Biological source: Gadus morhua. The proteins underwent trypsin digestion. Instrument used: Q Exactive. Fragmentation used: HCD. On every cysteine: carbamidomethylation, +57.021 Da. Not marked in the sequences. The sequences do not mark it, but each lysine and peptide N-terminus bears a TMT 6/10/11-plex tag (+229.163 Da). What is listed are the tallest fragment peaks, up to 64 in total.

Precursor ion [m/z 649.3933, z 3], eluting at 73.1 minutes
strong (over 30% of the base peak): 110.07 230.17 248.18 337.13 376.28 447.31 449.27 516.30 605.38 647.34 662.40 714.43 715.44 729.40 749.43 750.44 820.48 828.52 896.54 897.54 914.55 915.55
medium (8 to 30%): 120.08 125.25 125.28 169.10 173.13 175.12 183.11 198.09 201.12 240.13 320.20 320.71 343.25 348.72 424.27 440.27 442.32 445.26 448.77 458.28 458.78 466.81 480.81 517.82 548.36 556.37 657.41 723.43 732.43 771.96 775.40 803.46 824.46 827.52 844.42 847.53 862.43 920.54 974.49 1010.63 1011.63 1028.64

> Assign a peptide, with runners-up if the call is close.
- LVNTGLSLVASGGTAK	0.99

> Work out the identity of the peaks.
- tag ion, 230.17
- b1, 343.25
- y1, 376.28
- b2, 442.32
- y2, 447.31
- y3, 548.36
- b3, 556.37
- y4, 605.38
- b4, 657.41
- y5, 662.40
- b5, 714.43
- y6, 749.43
- y7, 820.48
- b6, 827.52
- b7-H2O, 896.54
- b7, 914.55

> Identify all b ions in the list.
b1, b2, b3, b4, b5, b6 and b7.

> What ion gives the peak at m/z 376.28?
Identity of m/z 376.28: y1 - the last residue (K), charge 1+.